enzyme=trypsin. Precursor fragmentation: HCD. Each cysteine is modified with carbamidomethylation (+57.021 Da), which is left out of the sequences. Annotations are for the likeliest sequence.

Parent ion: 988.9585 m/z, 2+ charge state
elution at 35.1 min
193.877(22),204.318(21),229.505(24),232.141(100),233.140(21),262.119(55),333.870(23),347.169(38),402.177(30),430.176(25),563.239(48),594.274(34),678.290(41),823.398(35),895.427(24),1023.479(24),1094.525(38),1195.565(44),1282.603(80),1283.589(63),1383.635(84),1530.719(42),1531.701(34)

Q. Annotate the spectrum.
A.
ion	m/z
y2+ +GR	232.141
y3+ +N[Deamidated]	347.169
y5+ +SE	563.239
y7+ +FI	823.398
y9+ +EA	1023.479
y10+ +A	1094.525
y11+ +T	1195.565
y12+ +S	1282.603
y13+ +T	1383.635
y14+ +F	1530.719
b3+ +FGG	262.119
b6+ +ANF	594.274
b5-NH3+	430.176
b7-NH3+	678.290
b13-H2O+	1283.589

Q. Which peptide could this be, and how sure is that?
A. FGGANFTSTAEAFISEN[Deamidated]GR (secure, 99%)